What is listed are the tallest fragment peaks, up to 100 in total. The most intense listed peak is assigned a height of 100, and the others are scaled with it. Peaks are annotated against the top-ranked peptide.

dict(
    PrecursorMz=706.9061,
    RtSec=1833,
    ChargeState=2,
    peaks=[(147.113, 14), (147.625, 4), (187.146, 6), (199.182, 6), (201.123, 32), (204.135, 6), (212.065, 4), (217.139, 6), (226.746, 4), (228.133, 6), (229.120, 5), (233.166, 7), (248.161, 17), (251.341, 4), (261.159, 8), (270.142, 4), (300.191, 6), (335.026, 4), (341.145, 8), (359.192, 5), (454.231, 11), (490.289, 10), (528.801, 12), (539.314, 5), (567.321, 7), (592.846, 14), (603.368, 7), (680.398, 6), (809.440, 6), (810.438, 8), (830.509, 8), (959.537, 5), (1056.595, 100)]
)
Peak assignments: y1 +K at 147.11, y2 +T at 248.16, y4 +LE at 490.29, y5 +L at 603.37, y8 +ENI at 959.54, y9 +P at 1056.60, y9 2+ at 528.80, y10 2+ +K at 592.85, b2 +DL at 229.12, b7 at 810.44, y3-H2O at 359.19, a2 at 201.12, internal-NI at 228.13, internal-PEN at 341.15, internal-PENI at 454.23, internal-PENILL at 680.40
Top candidate: DLKPENILLETK
ID confidence: secure, 99%
Runners-up: none found
Modifications: none | Molecular formula: C63H109N15O21 | Monoisotopic mass: 1411.7922 Da | Error: +3.8 ppm | Intensity explained: 73% | Bonds covered: 7 of 11 | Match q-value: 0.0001 | Neutral mass: 1411.798 Da | Order not shown by the fragments: D1-L2, E5-I7, L9-E10

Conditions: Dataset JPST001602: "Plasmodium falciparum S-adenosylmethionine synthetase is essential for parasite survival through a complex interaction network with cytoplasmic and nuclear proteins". Digestion of the proteins employed trypsin. Fragmentation: HCD.